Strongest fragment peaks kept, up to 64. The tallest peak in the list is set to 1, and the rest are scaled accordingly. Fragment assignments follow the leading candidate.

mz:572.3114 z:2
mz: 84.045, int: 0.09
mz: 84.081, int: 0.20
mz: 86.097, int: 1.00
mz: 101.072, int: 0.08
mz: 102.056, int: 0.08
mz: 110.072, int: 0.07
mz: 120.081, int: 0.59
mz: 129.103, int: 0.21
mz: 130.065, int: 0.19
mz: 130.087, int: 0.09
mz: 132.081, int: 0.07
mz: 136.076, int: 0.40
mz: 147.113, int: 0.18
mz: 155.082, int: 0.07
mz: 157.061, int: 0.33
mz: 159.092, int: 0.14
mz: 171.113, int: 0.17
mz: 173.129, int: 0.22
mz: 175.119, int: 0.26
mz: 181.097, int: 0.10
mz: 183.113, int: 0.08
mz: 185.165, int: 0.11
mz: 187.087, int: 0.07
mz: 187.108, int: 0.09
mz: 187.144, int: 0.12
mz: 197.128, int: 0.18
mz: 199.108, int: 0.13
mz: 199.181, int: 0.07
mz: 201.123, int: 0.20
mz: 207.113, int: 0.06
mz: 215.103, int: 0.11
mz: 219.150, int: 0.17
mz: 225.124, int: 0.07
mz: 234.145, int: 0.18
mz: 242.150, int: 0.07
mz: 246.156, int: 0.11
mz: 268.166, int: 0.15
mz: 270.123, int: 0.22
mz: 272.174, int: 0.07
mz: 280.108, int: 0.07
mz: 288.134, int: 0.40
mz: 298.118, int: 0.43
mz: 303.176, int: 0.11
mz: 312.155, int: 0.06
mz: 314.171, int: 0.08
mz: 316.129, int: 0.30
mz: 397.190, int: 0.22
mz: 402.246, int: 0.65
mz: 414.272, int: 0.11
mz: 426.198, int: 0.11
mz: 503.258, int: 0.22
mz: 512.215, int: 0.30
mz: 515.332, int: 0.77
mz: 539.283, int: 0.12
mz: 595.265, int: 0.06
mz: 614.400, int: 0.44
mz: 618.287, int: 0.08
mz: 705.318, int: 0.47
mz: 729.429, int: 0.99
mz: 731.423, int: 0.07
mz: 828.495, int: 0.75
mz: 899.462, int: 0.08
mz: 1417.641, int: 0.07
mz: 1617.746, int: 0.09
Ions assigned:
84.05 E-H2O immonium
86.10 L/I immonium
102.06 a1
159.09 W immonium
171.11 LG internal
175.12 y1
187.11 VD-CO internal
215.10 VD internal
246.16 y2
288.13 a2
298.12 b2-H2O
314.17 VDV internal
316.13 b2
397.19 b3-H2O
402.25 y4
512.22 b4-H2O
515.33 y5
614.40 y6
729.43 y7
828.50 y8
ID: EWVDVLGVAR - 99%
Modifications: none | Calculated mass: 1142.6084 Da | Bond coverage: 7 of 9 | Taxon: Sordaria macrospora

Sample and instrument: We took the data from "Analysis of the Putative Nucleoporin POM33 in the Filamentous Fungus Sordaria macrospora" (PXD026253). The sample material stems from Sordaria macrospora. Mycelium grown 3 d in liquid BMM; anti-TagRFP-T immunoprecipitation on Protein G Dynabeads; SDS-PAGE, lanes cut into 4 pieces, tryptic in-gel digestion, C18 StageTips; nanoLC C18 94 min gradient, Q Exactive HF, top10 HCD DDA; MaxQuant LFQ. Sample details: material: mycelium; medium: biomalt maize medium (BMM), liquid; time: 3 days growth; extract: anti-TagRFP-T pulldown, in-gel tryptic digest. Proteins were digested with trypsin. Spectra were acquired on Q Exactive HF. The software merged each recognised isotope cluster into one peak at charge 1.